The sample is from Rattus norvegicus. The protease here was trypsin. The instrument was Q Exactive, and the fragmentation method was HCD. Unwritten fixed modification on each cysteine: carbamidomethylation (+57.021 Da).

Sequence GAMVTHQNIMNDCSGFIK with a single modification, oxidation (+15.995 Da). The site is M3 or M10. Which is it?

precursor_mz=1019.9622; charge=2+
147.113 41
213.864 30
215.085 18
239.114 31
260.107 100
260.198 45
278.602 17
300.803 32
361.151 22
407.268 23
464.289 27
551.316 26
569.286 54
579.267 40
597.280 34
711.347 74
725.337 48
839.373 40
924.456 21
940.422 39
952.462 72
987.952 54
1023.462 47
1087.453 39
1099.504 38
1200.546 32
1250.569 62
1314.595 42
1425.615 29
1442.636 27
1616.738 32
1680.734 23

Fits M10, not M3: b_3 at 260.107, b_7 at 725.337 and b_9 at 952.462. The modification sits at M10, so the peptide is GAMVTHQNIM[Oxidation]NDCSGFIK.

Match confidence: confident
Annotated peaks: 147.113 y_1 | 239.114 int. TH | 260.107 b_3 | 260.198 y_2 | 407.268 y_3 | 464.289 y_4 | 551.316 y_5 | 569.286 a_6 | 579.267 b_6-H2O | 597.280 b_6 | 711.347 y_6 | 725.337 b_7 | 839.373 b_8 | 940.422 y_8 | 952.462 b_9 | 1023.462 y_9-CH4SO | 1087.453 y_9 | 1099.504 b_10 | 1200.546 y_10 | 1314.595 y_11 | 1425.615 y_12-NH3 | 1442.636 y_12 | 1680.734 y_14